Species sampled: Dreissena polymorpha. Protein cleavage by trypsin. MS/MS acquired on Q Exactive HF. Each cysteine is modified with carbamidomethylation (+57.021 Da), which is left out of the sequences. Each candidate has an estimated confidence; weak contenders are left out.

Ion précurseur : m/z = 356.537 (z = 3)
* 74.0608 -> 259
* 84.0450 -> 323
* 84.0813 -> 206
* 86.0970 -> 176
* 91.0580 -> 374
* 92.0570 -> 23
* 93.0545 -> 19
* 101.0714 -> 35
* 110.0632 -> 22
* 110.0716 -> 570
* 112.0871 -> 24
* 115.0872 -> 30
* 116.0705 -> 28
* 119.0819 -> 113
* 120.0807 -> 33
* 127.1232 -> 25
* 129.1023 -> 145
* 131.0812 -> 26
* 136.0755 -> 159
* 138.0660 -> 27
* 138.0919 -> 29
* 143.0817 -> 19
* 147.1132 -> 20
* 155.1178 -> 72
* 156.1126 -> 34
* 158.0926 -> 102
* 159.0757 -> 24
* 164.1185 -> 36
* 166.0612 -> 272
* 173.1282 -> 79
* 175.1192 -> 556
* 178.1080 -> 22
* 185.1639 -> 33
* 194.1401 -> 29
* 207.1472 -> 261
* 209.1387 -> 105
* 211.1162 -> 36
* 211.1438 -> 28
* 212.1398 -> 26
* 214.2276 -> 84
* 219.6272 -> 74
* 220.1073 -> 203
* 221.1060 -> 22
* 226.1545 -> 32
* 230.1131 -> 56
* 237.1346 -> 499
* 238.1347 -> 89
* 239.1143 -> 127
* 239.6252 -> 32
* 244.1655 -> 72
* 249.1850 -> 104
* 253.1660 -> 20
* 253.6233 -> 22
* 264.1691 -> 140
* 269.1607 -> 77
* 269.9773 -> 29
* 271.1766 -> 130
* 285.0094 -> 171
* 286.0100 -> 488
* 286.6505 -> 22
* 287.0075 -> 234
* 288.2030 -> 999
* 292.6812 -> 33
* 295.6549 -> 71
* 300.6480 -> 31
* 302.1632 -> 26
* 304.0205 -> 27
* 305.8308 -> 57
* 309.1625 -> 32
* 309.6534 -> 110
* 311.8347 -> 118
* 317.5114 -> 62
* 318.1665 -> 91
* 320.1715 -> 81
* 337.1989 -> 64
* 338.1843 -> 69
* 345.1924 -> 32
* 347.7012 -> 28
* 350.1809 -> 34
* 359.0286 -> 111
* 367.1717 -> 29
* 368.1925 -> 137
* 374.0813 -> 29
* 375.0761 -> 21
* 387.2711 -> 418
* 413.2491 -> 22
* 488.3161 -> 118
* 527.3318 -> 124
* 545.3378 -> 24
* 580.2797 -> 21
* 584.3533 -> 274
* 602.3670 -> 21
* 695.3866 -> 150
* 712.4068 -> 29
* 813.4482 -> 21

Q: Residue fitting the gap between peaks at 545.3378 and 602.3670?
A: The spacing comes out at 57.0292. That corresponds to glycine (G), residue mass 57.0215.

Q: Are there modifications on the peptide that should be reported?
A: No.

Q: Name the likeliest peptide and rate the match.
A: VHTQGGTVIR 0.99

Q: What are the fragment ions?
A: 175.12 is y1, 288.20 is y2, 387.27 is y3, 194.14 is y3(2+), 488.32 is y4, 545.34 is y5, 602.37 is y6, 237.13 is b2, 338.18 is b3, 580.28 is b6, 158.09 is y1-NH3, 271.18 is y2-NH3, 527.33 is y5-H2O, 264.17 is y5-H2O(2+), 584.35 is y6-H2O, 292.68 is y6-H2O(2+), 712.41 is y7-H2O, 813.45 is y8-H2O, 320.17 is b3-H2O, 253.62 is b5-NH3(2+), 209.14 is a2, 131.08 is int(GT-CO), 159.08 is int(GT), 230.11 is int(TQ), 239.11 is int(HT), 367.17 is int(HTQ), 74.06 is imm. T, 84.05 is imm. Q-NH3, 86.10 is imm. L/I, 101.07 is imm. Q, 110.07 is imm. H, 112.09 is imm. R-NH3